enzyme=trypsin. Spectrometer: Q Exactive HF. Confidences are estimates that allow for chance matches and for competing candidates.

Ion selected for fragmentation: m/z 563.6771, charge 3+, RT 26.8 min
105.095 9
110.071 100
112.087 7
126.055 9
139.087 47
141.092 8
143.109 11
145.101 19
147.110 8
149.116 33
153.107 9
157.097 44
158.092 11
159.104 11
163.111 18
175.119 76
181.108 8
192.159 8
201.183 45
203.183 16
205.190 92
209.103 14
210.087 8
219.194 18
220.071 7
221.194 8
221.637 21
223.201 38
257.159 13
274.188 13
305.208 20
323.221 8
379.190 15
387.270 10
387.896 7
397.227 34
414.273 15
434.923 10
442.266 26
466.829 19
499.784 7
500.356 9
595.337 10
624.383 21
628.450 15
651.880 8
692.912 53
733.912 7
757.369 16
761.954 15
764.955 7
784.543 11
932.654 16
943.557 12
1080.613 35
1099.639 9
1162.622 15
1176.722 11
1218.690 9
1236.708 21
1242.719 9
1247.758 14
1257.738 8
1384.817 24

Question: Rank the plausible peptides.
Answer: {"[+304.2054]-HAEDK[+304.2054]LIVR": 0.99}

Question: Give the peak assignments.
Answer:
* 110.071 = Imm-H
* 112.087 = Imm-R-NH3
* 158.092 = y1-NH3
* 175.119 = y1
* 221.637 = b1 2+
* 257.159 = b2 2+
* 274.188 = y2
* 379.190 = b4 2+
* 387.270 = y3
* 414.273 = a1
* 442.266 = b1
* 466.829 = y5 2+
* 500.356 = y4
* 595.337 = b5 2+
* 624.383 = y8 2+
* 651.880 = b6 2+
* 757.369 = b4
* 932.654 = y5
* 1176.722 = y7
* 1247.758 = y8

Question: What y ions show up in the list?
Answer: y1, y2, y3, y4, y5, y7 and y8.

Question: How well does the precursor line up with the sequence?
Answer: The expected m/z is 563.6804, making the error -5.9 ppm.

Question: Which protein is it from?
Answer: Alpha-1-acid glycoprotein (AGP, A0A452E2F6), residues 74 to 82.